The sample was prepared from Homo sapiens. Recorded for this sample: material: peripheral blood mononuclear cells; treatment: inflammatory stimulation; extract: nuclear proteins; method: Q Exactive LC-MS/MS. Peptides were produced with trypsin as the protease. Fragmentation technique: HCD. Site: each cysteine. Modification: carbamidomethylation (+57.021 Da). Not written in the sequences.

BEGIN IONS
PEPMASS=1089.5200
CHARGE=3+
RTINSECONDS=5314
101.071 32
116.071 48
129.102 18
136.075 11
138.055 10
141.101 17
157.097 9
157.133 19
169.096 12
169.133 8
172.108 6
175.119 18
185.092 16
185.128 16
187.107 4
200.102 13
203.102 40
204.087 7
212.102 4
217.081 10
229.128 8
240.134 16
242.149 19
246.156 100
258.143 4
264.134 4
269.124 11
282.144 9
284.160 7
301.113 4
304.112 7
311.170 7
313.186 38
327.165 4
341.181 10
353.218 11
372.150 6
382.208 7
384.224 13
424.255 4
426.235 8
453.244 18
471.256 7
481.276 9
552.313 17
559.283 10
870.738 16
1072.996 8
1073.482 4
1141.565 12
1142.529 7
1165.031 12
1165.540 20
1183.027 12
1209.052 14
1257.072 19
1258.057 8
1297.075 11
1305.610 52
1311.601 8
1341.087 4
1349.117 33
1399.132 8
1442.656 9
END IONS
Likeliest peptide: ALQASVSPPSPSPNQSYQGSSGYNFRPTDAR
Confidence in the match: 90%
Modifications: none | Formula: C140H212N42O49 | Protein: PHD finger protein 1 (PHF1, O43189) | Residues: 411-441
Ions assigned: imm Q = 101.071, imm Y = 136.075, internal SP-CO = 157.097, a2 = 157.133, internal SV-H2O = 169.096, internal QA-CO = 172.108, y1 = 175.119, internal SP = 185.092, b2 = 185.128, internal SV = 187.107, internal QA = 200.102, internal PN = 212.102, internal TD = 217.081, y2-NH3 = 229.128, internal ASV-H2O = 240.134, internal LQ = 242.149, y2 = 246.156, internal ASV = 258.143, internal SPP-H2O = 264.134, internal SPP = 282.144, internal VSP = 284.160, b3 = 313.186, b4 = 384.224, b5-H2O = 453.244, b5 = 471.256, b6-H2O = 552.313, y5 = 559.283, y19^2+ = 1072.996, y21^2+ = 1165.031, y21^2+ iso1 = 1165.540, y23^2+ = 1257.072, y24^2+ = 1305.610, y25^2+ = 1349.117